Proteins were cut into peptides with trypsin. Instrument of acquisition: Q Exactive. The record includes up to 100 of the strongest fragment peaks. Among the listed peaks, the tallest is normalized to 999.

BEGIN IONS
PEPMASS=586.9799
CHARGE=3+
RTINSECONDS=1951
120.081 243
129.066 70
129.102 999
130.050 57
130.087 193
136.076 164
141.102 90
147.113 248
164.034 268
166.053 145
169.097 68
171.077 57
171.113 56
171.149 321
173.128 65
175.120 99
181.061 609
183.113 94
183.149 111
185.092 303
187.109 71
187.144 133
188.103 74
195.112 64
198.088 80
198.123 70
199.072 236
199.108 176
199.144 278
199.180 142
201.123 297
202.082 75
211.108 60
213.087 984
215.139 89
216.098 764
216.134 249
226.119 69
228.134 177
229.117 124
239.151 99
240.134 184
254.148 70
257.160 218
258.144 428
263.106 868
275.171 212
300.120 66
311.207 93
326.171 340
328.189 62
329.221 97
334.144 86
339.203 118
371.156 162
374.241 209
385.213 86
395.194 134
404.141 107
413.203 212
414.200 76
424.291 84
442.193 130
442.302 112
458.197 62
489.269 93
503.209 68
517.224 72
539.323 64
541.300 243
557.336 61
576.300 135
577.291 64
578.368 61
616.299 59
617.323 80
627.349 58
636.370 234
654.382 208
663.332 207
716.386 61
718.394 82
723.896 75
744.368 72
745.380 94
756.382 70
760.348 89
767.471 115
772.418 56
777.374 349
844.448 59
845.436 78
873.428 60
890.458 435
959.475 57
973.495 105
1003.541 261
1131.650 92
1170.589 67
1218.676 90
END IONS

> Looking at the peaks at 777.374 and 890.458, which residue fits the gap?
gap=113.084; residue=leucine or isoleucine (L/I); residue mass=113.084

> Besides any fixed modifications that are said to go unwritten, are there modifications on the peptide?
Modifications to report: none.

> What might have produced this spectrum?
SQPDLSKIINSSDVQK
Assignment confidence: 0.99

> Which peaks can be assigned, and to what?
y1-H2O at 129.102; b2 at 216.098; y8 at 890.458; y2-NH3 at 258.144; y7 at 777.374; int. PDL at 326.171; y9 at 1003.541; y1 at 147.113; int. PDLSK at 541.300; b2-NH3 at 199.072; y2-H2O at 257.160; int. PDLS at 413.203; y2 at 275.171; y3 at 374.241; int. PDLSKI at 654.382; y6 at 663.332; y1-NH3 at 130.087; y5 at 576.300; int. LSKI at 442.302; int. NSSD at 404.141; int. LSK at 329.221; int. LSK-H2O at 311.207; y4 at 489.269; y10 at 1131.650; y11 at 1218.676; y7-NH3 at 760.348; b2-H2O at 198.088; y13²⁺ at 723.896; a2 at 188.103; b7 at 756.382; y8-NH3 at 873.428; y14²⁺ at 772.418